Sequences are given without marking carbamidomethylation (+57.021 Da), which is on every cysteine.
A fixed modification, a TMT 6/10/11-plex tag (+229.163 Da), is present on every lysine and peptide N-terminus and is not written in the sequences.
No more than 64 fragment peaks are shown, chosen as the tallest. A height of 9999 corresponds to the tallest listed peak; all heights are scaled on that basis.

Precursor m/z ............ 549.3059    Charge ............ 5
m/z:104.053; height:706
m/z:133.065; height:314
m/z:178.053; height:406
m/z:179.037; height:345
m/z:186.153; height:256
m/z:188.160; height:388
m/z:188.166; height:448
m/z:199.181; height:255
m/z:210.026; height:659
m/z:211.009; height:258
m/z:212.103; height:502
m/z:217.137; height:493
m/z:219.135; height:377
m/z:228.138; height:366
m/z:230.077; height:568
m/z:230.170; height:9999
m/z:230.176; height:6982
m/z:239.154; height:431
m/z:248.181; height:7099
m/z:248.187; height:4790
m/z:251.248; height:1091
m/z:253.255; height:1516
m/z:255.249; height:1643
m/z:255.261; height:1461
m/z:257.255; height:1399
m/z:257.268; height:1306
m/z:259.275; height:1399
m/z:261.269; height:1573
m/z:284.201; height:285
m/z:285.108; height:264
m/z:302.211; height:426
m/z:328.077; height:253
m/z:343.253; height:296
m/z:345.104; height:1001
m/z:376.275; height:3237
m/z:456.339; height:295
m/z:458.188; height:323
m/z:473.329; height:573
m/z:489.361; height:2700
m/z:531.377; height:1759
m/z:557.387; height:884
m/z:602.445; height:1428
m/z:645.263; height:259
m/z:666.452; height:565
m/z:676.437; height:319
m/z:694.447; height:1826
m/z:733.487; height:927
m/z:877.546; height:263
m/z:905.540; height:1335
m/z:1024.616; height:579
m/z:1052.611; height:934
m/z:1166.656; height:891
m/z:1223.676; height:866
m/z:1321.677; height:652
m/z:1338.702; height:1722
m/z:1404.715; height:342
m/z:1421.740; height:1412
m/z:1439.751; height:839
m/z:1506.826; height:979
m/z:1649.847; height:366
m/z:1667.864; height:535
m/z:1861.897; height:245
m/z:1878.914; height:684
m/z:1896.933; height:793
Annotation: 104.053 -> immonium M, 230.170 -> cleaved tag, 343.253 -> b1, 345.104 -> int DND, 376.275 -> y1, 456.339 -> b2, 458.188 -> int LDND, 489.361 -> y2, 557.387 -> b3, 602.445 -> y3, 645.263 -> int PNFNGN(+0.98), 666.452 -> a4, 676.437 -> b4-H2O, 694.447 -> b4, 733.487 -> y4, 877.546 -> a6, 905.540 -> b6, 1024.616 -> a7, 1052.611 -> b7, 1166.656 -> b8, 1223.676 -> b9, 1321.677 -> b10-NH3, 1338.702 -> b10, 1421.740 -> b11-H2O, 1439.751 -> b11, 1649.847 -> b13-H2O, 1667.864 -> b13, 1878.914 -> b15-H2O, 1896.933 -> b15
Likeliest peptide: IITHPNFNGN(+0.98)TLDNDIMLIK (0.95)
Modifications: deamidation on N10
Monoisotopic mass: 2741.4828 Da
Mass error: +3.8 ppm
Intensity explained: 47%
Bonds covered: 16 of 19
Neutral mass: 2741.493 Da
Order not shown by the fragments: P5-N6, L12-D13, N14-D15

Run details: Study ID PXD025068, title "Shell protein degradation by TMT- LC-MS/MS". Material from Spondylus gaederopus was analysed. Sample conditions: material: shell powder; extract: intracrystalline proteins, acid-soluble and acid-insoluble matrix combined; treatment: artificial ageing by heating at 110 °C; tmt channels: heating times 0, 1, 2, 4, 8, 16, 24, 48, 96, 240 h plus blank. Digested with trypsin. Source instrument: Q Exactive HF.